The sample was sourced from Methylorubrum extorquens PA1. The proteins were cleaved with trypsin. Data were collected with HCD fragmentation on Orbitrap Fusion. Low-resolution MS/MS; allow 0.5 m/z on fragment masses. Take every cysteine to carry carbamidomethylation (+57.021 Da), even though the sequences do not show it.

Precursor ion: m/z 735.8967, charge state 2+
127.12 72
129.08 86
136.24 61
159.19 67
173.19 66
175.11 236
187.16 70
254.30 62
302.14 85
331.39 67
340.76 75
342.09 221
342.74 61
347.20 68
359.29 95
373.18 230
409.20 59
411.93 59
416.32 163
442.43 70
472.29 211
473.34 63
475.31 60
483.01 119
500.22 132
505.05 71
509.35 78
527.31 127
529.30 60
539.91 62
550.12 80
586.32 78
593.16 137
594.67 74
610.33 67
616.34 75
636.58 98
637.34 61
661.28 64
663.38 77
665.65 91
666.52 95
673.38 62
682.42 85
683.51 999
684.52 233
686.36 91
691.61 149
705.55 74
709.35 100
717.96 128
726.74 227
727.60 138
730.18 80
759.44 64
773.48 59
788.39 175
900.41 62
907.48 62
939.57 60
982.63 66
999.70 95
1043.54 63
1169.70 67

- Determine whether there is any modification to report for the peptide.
  No modifications to list.

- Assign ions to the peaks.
  175.11 → y1 +R
331.39 → y2 +R
473.34 → y4 +AA
586.32 → y5 +L
683.51 → y6 +P
999.70 → y10
500.22 → y10(2+)
550.12 → y11(2+) +V
1169.70 → y12 +A
302.14 → b3 +GMI
373.18 → b4 +A
472.29 → b5 +V
529.30 → b6 +G
616.34 → b7 +S
673.38 → b8 +G
788.39 → b9 +D
666.52 → y6-17
726.74 → prec-18(2+)
684.52 → y6+i

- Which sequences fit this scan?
  GMIAVGSGDPLAARR
Chance of being right: 0.99
Alternatives: none found